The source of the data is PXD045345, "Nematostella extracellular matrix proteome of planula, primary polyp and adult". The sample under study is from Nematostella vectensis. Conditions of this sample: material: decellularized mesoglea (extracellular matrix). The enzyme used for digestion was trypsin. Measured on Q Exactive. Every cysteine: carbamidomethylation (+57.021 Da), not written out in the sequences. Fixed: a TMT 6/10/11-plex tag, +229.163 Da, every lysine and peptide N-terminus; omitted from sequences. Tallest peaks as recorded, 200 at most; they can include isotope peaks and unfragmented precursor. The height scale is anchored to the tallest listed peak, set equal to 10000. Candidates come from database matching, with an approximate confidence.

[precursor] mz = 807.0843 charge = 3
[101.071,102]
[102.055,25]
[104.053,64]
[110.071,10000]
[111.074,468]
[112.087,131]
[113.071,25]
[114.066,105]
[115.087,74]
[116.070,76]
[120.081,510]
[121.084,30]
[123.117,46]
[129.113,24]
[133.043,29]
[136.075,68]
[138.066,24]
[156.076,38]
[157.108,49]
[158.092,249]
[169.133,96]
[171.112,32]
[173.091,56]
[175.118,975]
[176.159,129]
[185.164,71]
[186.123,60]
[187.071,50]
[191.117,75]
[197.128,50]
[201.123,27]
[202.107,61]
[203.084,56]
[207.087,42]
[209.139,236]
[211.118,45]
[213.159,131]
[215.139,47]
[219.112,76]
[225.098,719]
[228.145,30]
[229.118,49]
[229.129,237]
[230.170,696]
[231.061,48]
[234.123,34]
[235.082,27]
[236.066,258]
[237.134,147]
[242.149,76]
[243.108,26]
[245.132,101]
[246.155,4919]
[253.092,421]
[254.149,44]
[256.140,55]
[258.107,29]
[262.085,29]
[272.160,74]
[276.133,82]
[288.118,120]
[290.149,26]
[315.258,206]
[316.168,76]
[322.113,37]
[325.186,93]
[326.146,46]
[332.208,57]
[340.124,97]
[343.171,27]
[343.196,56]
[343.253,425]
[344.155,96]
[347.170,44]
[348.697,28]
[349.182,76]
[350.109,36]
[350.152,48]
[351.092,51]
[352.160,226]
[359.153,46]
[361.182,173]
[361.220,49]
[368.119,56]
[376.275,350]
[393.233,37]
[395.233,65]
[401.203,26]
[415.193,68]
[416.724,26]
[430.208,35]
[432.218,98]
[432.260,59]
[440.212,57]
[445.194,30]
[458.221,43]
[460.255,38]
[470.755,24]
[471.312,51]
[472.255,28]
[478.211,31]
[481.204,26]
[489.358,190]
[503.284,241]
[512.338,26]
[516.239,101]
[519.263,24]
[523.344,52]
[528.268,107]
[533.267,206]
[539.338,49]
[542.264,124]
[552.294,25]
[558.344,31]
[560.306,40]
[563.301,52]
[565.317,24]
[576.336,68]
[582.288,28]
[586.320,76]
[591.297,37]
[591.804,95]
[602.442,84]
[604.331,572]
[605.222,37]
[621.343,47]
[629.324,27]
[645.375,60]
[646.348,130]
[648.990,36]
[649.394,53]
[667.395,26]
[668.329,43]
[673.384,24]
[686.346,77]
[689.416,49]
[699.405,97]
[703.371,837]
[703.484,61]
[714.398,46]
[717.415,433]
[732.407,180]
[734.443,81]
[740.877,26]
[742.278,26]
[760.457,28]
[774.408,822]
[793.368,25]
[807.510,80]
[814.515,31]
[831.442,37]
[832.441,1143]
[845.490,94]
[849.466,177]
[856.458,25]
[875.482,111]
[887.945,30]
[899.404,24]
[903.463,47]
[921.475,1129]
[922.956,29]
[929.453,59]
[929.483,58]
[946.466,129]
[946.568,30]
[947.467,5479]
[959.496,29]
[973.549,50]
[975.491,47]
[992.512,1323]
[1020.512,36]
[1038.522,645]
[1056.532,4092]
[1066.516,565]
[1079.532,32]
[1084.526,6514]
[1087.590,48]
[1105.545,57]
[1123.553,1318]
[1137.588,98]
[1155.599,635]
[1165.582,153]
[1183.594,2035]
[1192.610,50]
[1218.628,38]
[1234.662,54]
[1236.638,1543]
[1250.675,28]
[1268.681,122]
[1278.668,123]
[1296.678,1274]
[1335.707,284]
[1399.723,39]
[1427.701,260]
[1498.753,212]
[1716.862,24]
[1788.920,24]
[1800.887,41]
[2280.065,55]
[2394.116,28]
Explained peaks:
imm. M: 104.053
imm. H: 110.071
imm. H isotope: 111.074
imm. R-NH3: 112.087
imm. F: 120.081
imm. F isotope: 121.084
imm. R: 129.113
imm. C(cam): 133.043
y1-H2O: 157.108
y1-NH3: 158.092
internal-GL: 171.112
internal-TA: 173.091
y1: 175.118
internal-VL-CO: 185.164
internal-AD: 187.071
internal-AF-CO: 191.117
internal-TL-H2O: 197.128
internal-LD-CO: 201.123
internal-MA: 203.084
internal-HV-CO: 209.139
internal-VL: 213.159
internal-TL: 215.139
internal-AF: 219.112
internal-DH-CO: 225.098
y2-H2O: 228.145
internal-LD: 229.118
y2-NH3: 229.129
whole tag: 230.170
internal-DD: 231.061
internal-HV: 237.134
internal-AGL: 242.149
internal-LM: 245.132
y2: 246.155
internal-DH: 253.092
internal-GLT-H2O: 254.149
internal-ADA: 258.107
internal-CT: 262.085
internal-GLT: 272.160
internal-FAG: 276.133
internal-TAD: 288.118
internal-AFA: 290.149
a1: 315.258
internal-LMA: 316.168
y3-H2O: 343.171
internal-AGLT: 343.196
b1: 343.253
y3-NH3: 344.155
internal-AFAG: 347.170
internal-MAF: 350.152
internal-DHV: 352.160
internal-TADA: 359.153
y3: 361.182
internal-DDH: 368.119
internal-LTAD: 401.203
y4-NH3: 415.193
y4: 432.218
internal-TLDD: 445.194
internal-LDDH: 481.204
b2: 503.284
y5-NH3: 516.239
y5: 533.267
a3: 576.336
b3-H2O: 586.320
b3: 604.331
y6-NH3: 629.324
y6: 646.348
y7-NH3: 686.346
a4: 689.416
b4-H2O: 699.405
y7: 703.371
b4: 717.415
b11-H2O^2: 740.877
y8: 774.408
b5: 832.441
y9-H2O: 903.463
y9: 921.475
b6-H2O: 929.453
b6: 947.467
y10-NH3: 975.491
y10: 992.512
a7: 1056.532
b7-H2O: 1066.516
b7: 1084.526
y11-H2O: 1105.545
y11: 1123.553
a8: 1155.599
b8-H2O: 1165.582
b8: 1183.594
y12-H2O: 1218.628
y12: 1236.638
a9: 1268.681
b9-H2O: 1278.668
b9: 1296.678
y13: 1335.707
b11: 1498.753
b13: 1716.862
Hits: {"ICTLDDHVLMAFAGLTADAR": 0.99}
Modified residues: only the fixed ones
Formula: C102[13C]4H172N27[15N]O32S2
Calculated mass: 2418.2238 Da
Share of listed intensity explained: 89%
Bonds covered: 19 of 19
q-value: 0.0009
Protein's organism: Nematostella vectensis
Order not fixed by the main ion series: none